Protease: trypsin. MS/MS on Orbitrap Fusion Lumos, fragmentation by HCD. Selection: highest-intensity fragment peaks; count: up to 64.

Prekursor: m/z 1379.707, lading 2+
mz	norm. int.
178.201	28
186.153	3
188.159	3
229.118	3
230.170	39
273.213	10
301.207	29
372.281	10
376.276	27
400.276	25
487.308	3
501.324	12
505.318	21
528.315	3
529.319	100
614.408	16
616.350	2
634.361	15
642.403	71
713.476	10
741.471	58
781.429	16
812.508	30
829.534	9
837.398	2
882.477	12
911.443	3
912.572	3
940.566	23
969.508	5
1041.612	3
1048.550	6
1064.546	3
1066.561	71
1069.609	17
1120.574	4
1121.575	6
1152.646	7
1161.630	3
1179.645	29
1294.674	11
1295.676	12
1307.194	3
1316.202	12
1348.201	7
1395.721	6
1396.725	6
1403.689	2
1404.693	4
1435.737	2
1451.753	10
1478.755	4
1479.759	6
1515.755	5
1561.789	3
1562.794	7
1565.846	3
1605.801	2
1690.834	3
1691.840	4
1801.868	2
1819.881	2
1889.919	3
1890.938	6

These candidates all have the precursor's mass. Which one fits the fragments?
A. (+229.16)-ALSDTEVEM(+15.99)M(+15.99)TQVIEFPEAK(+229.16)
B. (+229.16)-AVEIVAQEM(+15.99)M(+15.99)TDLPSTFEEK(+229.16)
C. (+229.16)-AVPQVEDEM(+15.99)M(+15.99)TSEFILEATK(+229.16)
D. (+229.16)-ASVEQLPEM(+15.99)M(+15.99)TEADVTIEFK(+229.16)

It's B: (+229.16)-AVEIVAQEM(+15.99)M(+15.99)TDLPSTFEEK(+229.16). Matched b and y fragment ions: 4 for A, 18 for B, 3 for C and 4 for D.

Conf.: 99%
Assigned peaks: 229.118 [internal-VE], 230.170 [tag ion], 273.213 [a1], 301.207 [b1], 372.281 [a2], 376.276 [y1], 400.276 [b2], 487.308 [y2-H2O], 501.324 [a3], 505.318 [y2], 529.319 [b3], 614.408 [a4], 616.350 [y3-H2O], 634.361 [y3], 642.403 [b4], 713.476 [a5], 741.471 [b5], 781.429 [y4], 812.508 [b6], 882.477 [y5], 912.572 [a7], 940.566 [b7], 969.508 [y6], 1041.612 [a8], 1048.550 [y7-H2O], 1066.561 [y7], 1069.609 [b8], 1152.646 [b9-CH4SO], 1161.630 [y8-H2O], 1179.645 [y8], 1294.674 [y9], 1295.676 [y9 13C], 1395.721 [y10], 1396.725 [y10 13C], 1478.755 [y11-CH4SO], 1479.759 [y11-CH4SO 13C], 1515.755 [b12-CH4SO]